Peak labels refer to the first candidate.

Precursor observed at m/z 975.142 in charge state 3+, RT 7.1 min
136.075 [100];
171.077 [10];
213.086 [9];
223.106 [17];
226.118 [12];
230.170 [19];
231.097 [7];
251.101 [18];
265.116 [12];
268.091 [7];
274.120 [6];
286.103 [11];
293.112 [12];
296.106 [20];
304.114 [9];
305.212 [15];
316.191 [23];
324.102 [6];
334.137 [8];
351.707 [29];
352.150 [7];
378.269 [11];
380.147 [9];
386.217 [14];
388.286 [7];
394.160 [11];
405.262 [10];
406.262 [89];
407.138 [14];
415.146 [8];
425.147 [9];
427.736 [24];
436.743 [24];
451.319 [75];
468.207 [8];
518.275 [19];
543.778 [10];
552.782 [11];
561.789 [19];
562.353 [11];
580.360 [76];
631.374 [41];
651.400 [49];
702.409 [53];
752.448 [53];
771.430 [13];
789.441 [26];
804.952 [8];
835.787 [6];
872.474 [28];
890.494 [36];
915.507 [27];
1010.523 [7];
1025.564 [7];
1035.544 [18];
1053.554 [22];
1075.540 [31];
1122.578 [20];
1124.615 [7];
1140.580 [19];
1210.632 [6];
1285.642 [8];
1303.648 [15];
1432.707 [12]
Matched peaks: 451.32 [y1 +K(+304.21)], 580.36 [y2 +E], 651.40 [y3 +A], 752.45 [y4 +T], 915.51 [y5 +Y], 1075.54 [y6 +C(+57.02)], 406.26 [b1 +(+304.21)-T], 631.37 [b3 +PQ], 702.41 [b4 +A], 789.44 [b5 +S], 890.49 [b6 +T], 1053.55 [b7 +Y], 1140.58 [b8 +S], 1303.65 [b9 +Y], 1432.71 [b10 +E], 562.35 [y2-H2O], 771.43 [b5-H2O], 872.47 [b6-H2O], 1035.54 [b7-H2O], 1122.58 [b8-H2O], 1285.64 [b9-H2O], 378.27 [a1], 1025.56 [a7], 213.09 [internal ET-H2O], 223.11 [internal YS-CO], 226.12 [internal PQ], 231.10 [internal ET], 251.10 [internal YS], 265.12 [internal TY], 274.12 [internal LC(+57.02)], 286.10 [internal TSD-H2O], 293.11 [internal YE], 296.11 [internal C(+57.02)Y-CO], 304.11 [internal TSD], 324.10 [internal C(+57.02)Y], 334.14 [internal STY-H2O], 352.15 [internal STY], 380.15 [internal SYE], 394.16 [internal YET], 407.14 [internal C(+57.02)YT-H2O], 425.15 [internal C(+57.02)YT], 136.08 [imm. Y], 305.21 [whole tag]
Assignment: (+304.21)-TPQASTYSYETSDLC(+57.02)YTAEK(+304.21)
Chance of being right: 99%
PTMs: a TMTpro tag on the N-terminus, carbamidomethylation on C15 and a TMTpro tag on K20; Theoretical neutral mass: 2922.4090 Da; Backbone bonds with an ion: 15 of 19; Species: Homo sapiens; Measured neutral mass: 2922.404 Da; Stretches of unproven order: P2-Q3, T11-L14

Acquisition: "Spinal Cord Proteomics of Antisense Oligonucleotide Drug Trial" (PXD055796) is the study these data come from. Sample origin: Homo sapiens. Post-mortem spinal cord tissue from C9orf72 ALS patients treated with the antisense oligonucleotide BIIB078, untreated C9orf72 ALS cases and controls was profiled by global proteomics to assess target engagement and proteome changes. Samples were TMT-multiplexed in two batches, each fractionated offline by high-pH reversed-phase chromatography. The sample: run type: fraction series; material: spinal cord tissue; extract: high-pH reversed-phase peptide fraction; fraction: 62. Digestion: trypsin. Acquisition details: instrument Orbitrap Astral, fragmentation HCD.